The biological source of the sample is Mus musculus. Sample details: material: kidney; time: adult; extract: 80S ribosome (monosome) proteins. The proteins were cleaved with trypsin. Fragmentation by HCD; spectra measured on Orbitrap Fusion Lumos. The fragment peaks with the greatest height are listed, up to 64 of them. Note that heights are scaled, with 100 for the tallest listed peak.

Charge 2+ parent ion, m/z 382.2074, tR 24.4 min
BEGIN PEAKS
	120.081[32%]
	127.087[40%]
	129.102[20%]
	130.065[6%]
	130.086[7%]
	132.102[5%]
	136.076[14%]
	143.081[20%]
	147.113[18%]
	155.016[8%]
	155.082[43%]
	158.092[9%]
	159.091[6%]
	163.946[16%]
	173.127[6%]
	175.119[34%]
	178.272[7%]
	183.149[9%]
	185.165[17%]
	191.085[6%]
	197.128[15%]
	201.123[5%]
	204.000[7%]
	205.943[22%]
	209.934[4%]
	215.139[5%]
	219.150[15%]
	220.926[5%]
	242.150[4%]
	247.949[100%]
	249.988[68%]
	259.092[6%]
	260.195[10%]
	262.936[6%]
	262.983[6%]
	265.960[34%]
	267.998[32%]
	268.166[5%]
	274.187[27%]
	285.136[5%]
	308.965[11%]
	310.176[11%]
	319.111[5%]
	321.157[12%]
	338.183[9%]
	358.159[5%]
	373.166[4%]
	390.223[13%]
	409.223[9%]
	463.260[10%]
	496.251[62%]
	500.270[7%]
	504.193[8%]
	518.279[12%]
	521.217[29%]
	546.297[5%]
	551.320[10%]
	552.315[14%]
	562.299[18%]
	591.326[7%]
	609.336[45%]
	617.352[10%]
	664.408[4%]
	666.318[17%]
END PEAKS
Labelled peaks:
127.087  a2+
136.076  imm Y
155.082  b2+
158.092  y1-NH3+
175.119  y1+
268.166  b3+
321.157  y2-NH3+
338.183  y2+
409.223  y3+
496.251  y4+
591.326  y5-H2O+
609.336  y5+
Candidates, best first:
1. GPLSAYR [99%]
Molecular formula: C34H54N10O10
Theoretical neutral mass: 762.4024 Da
Precursor error: -2.9 ppm
Share of listed intensity explained: 28%
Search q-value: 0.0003
Protein: Peroxisomal acyl-coenzyme A oxidase 3 (Acox3, Q9EPL9)
Taxon: Mus musculus
Neutral mass: 762.400 Da
Residues the ladder does not order: G1-P2